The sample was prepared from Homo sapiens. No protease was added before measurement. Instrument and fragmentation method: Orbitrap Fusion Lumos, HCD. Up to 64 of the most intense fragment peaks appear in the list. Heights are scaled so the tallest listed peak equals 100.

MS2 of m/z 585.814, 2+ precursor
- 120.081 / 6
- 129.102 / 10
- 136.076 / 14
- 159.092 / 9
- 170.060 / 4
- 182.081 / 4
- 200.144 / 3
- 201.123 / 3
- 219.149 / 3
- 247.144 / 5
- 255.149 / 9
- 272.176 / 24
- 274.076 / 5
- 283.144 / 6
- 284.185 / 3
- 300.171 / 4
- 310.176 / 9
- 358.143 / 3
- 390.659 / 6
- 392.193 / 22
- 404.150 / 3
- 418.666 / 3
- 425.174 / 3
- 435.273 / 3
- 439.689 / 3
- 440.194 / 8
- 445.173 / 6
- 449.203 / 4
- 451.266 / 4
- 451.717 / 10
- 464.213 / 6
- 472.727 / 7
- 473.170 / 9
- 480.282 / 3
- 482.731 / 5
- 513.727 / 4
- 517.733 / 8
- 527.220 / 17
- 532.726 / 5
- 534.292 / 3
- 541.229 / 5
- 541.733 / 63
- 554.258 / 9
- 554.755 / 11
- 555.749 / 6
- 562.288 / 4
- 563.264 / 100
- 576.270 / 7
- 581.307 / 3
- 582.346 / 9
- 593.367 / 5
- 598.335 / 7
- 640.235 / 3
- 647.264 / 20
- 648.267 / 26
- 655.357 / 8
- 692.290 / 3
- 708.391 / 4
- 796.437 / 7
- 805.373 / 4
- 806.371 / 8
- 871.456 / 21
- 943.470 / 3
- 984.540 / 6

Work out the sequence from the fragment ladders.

Converting the precursor at m/z 585.814 (2+) to neutral mass gives 1169.613 Da.

Reading the y ions from the C-terminus, with water plus a proton (19.018) as the start:
y1 182.081: +163.063 = Y
y2 310.176: +128.095 = K
y4 480.282: +170.106 = a gap that fits A + V, or G + L/I (order open)
y5 593.367: +113.085 = L/I
y6 708.391: +115.024 = D
y7 871.456: +163.065 = Y
y8 984.540: +113.084 = L/I
Whole peptide (MH+) minus the last y ion: 186.08 = W

From these steps alone: WLYDL[gap 170.106]KY. Mass does not tell L from I, so L stands for either.

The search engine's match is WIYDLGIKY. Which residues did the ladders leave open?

GI weighs 170.106, for the gap of 170.106.
The whole peptide comes to 1169.612 Da, against 1169.613 measured.

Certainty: almost certain
Explained peaks: 136.08 is imm Y | 159.09 is imm W | 182.08 is y(1) | 272.18 is a(2) | 300.17 is b(2) | 310.18 is y(2) | 480.28 is y(4) | 593.37 is y(5) | 708.39 is y(6) | 871.46 is y(7) | 984.54 is y(8)